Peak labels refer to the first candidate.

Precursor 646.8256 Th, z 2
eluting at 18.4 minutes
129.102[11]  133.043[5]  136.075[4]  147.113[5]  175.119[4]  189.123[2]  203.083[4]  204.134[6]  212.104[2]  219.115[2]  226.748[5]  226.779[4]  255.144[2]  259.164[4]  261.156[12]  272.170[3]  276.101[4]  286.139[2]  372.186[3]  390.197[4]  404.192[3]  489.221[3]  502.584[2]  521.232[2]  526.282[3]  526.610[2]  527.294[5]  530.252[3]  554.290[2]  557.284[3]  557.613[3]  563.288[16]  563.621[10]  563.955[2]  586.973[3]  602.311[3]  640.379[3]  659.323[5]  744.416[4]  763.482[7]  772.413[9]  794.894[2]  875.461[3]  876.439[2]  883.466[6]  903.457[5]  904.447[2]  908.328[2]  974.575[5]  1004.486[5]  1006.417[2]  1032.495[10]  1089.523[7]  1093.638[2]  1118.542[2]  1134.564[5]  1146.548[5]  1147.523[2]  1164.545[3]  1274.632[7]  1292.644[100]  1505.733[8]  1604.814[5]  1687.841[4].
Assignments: p = 1292.644 | y3 = 261.156 | y1-H2O = 129.102 | b9 = 1032.495 | b7 = 772.413 | b10 = 1089.523 | y2 = 204.134 | b8 = 903.457 | b6 = 659.323 | y1 = 147.113 | b11 = 1146.548 | immonium C(cam) = 133.043 | a7 = 744.416 | y4 = 390.197 | a8 = 875.461 | y4-H2O = 372.186 | b5 = 602.311 | y5 = 521.232 | y11-H2O = 1118.542
ID: RTLC[+57.0215]AGIMEGGK [confident]
Modified residues: carbamidomethylation on C4 | Chemical formula: C52H93N17O17S2 | Theoretical neutral mass: 1291.6377 Da | Precursor error: -0.8 ppm | Explained intensity: 53% | Protein: BATXSVSP6 (A0A1L8D674) | Position in protein: 186-197 | Measured neutral mass: 1291.637 Da | Order taken from the database: R1-A5

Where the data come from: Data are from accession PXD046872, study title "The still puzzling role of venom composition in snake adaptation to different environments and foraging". Sample details: material: venom (pooled per species); extract: in-solution tryptic digest (FASP); setting: wild-caught, Amazon rainforest. Proteins were proteolysed with trypsin. The instrument used was Orbitrap Exploris 480.